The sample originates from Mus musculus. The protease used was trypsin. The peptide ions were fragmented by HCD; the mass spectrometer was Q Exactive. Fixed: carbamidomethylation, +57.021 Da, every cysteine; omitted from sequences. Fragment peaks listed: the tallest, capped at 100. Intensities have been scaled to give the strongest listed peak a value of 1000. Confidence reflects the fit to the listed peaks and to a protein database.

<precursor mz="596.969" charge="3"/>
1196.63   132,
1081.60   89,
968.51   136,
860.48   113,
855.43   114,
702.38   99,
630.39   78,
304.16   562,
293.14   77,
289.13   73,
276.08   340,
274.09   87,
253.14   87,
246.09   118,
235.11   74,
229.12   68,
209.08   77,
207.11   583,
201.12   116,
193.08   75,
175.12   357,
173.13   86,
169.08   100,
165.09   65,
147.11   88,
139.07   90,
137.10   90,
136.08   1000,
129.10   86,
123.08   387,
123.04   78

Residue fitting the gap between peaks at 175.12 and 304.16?
The step is 129.04; glutamate (E) has residue mass 129.04 and matches it.

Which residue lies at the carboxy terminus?
Arginine, symbol R.

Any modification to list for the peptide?
Yes. Modification list: oxidation on H9.

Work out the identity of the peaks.
175.12	y1 +R
304.16	y2 +E
702.38	y6
855.43	y7 +H[Oxidation]
968.51	y8 +I
1081.60	y9 +I
1196.63	y10 +D
235.11	b2 +AY
207.11	a2
201.12	internal-LD-CO
229.12	internal-LD
246.09	internal-NM
136.08	imm. Y

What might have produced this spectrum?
{"AYNMLDIIH[Oxidation]AVIDER": "90%"}

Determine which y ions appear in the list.
y1, y2, y6, y7, y8, y9 and y10.

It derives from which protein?
Propionyl-CoA carboxylase beta chain, mitochondrial (Pccb, Q99MN9), residues 315 to 329.